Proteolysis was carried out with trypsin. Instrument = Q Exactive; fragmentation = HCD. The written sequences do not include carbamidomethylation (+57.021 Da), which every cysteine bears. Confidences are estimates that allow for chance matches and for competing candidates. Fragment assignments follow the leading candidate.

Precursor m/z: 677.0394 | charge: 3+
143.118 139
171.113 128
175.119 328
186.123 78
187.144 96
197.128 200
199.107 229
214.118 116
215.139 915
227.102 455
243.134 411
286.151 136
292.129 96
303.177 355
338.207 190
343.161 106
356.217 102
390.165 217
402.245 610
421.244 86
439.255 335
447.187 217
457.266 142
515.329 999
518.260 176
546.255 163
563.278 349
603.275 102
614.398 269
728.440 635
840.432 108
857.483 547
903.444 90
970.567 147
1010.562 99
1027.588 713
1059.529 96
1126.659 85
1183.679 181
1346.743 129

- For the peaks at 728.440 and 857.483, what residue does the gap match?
  The step is 129.043; glutamate (E) has residue mass 129.043 and matches it.

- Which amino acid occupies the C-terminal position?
  Arginine (R).

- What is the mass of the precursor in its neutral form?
  A neutral mass of 2028.096 Da follows from (m/z − 1.00728) × 3.

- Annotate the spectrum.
  y1 +R: 175.119
y2 +Q: 303.177
y3 +V: 402.245
y4 +L: 515.329
y5 +V: 614.398
y6 +N: 728.440
y7 +E: 857.483
y8 +L: 970.567
y9 +G: 1027.588
y10 +V: 1126.659
y11 +G: 1183.679
y12 +Y: 1346.743
b2 +EI: 243.134
b3 +L: 356.217
b4 +T: 457.266
b8: 903.444
b10 +VG: 1059.529
y2-NH3: 286.151
y9-NH3: 1010.562
b3-H2O: 338.207
b4-H2O: 439.255
a2: 215.139
int. GL-CO: 143.118
int. GL: 171.113
int. NV-CO: 186.123
int. TP: 199.107
int. NV: 214.118
int. PE: 227.102
int. ENV: 343.161
int. PEY: 390.165
int. PEYG: 447.187
int. PEYGV: 546.255
int. PEYGVG: 603.275

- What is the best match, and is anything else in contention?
  EILTPEYGVGLENVLVQR
Est. probability: 99%
Not ruled out: none

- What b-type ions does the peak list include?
  b2, b3, b4, b8 and b10.

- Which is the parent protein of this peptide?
  Glycogen synthase (glgA, B5YA13, Coprothermobacter proteolyticus), residues 214 to 231.